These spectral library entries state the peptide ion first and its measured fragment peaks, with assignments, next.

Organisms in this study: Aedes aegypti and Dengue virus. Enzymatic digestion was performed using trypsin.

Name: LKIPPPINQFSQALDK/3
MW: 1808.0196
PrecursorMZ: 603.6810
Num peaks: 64
126.127 166
129.102 929 y1-18
130.086 217 y1-17
136.075 421
147.112 349 y1
175.118 122
183.112 91
183.149 129
201.123 258
211.143 76
218.150 164 b4-17^2
223.107 115
225.195 999
229.117 76
233.128 68
242.186 232 b2
253.191 190
258.090 75
262.139 184 y2
265.118 124
270.181 145
273.195 110
274.186 144
275.191 217 b5^2
287.134 95 int. SQA
301.190 166
323.717 114 b6^2
337.259 136 b3-18
339.239 75 int. KIP
355.270 215 b3
365.217 154
367.233 153
368.217 89
375.223 100 y3
400.260 103
405.252 126
446.260 138 y4
452.322 165 b4
464.286 120
471.291 84
497.264 112
519.292 98 int. PPPIN
549.373 172 b5
551.295 89
610.349 118
647.346 68 int. PPPINQ
661.349 413 y6
664.378 76
670.847 77 y12-17^2
679.359 201 y12^2
682.420 128
693.393 89
727.884 100 y13^2
797.372 75
798.356 70
808.416 254 y7
822.431 104
840.434 172
919.450 68 y8-17
936.472 80 y8
952.466 252
977.542 81
1050.517 208 y9
1260.649 65 y11
Confidence: secure

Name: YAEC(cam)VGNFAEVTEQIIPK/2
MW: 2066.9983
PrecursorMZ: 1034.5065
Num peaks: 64
147.076 37
147.113 184 y1
173.128 170 int. VT-28
175.119 76
201.086 97 int. AE
201.123 88 int. VT
204.086 127
207.112 269 a2
226.154 168 y2-18
232.111 147 int. C(cam)V-28
235.107 391 b2
244.165 999 y2
260.106 114 int. C(cam)V
272.069 73 int. EC(cam)-18
290.080 195 int. EC(cam)
317.127 35 int. C(cam)VG
332.161 79
357.250 202 y3
359.155 97 int. TEQ
359.201 37
361.116 112 int. AEC(cam)
364.150 225 b3
369.177 90
371.142 55
381.176 120
403.198 71
418.201 36
433.170 187
460.184 35 int. AEC(cam)V
470.332 65 y4
472.242 131 int. TEQI
494.205 37
496.189 37 a4
524.179 153 b4
571.303 37
578.235 40
585.323 38
595.249 43
598.392 75 y5
618.288 34
623.249 45 b5
658.303 42
700.344 88
727.436 36 y6
749.295 39
771.388 128
777.288 71 b7-17
813.439 43
828.485 182 y7
884.469 41
927.555 159 y8
941.378 39 b8
976.435 44
1056.592 141 y9
1057.609 65
1089.519 94
1127.628 328 y10
1141.459 36 b10
1274.696 151 y11
1388.735 72 y12
1428.735 35 y13-17
1445.764 416 y13
1544.832 137 y14
1545.787 54
Confidence: secure